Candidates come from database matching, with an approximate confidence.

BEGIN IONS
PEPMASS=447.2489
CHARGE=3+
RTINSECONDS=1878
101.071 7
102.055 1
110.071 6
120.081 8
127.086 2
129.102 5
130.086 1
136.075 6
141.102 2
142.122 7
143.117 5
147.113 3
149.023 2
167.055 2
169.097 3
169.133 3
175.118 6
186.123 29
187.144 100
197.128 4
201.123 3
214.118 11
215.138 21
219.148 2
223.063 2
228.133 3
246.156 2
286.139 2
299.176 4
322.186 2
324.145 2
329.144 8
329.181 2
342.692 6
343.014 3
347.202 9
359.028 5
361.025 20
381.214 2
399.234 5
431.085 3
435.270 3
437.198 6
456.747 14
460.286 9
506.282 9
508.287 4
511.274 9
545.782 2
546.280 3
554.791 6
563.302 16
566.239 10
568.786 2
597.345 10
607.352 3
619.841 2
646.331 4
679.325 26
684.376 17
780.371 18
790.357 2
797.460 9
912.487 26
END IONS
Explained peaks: 175.118 (y1 +R), 246.156 (y2 +A), 347.202 (y3 +T), 460.286 (y4 +I), 597.345 (y5 +H), 299.176 (y5^2), 684.376 (y6 +S), 342.692 (y6^2), 797.460 (y7 +L), 399.234 (y7^2), 912.487 (y8 +D), 456.747 (y8^2), 506.282 (y9^2 +V), 563.302 (y10^2 +N), 619.841 (y11^2 +L), 215.138 (b2 +TL), 329.181 (b3 +N), 554.791 (y10-NH3^2), 197.128 (b2-H2O), 187.144 (a2), 186.123 (internal NV-CO), 201.123 (internal LS), 214.118 (internal NV), 228.133 (internal LN), 329.144 (internal NVD), 110.071 (imm. H)
Best hit: TLNVDLSHITAR
Match confidence: 99%
Formula: C57H98N18O19 | Calculated mass: 1338.7256 Da | Precursor error: -0.5 ppm | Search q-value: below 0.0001 | Measured neutral mass: 1338.725 Da | Residues the ladder does not order: none

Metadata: The origin of the sample is Nezara viridula. Conditions of this sample: material: salivary glands; sex and stage: mature female; extract: soluble protein extract, trypsin digest. Digestion protease: trypsin. The mass spectrometer was Q Exactive Plus.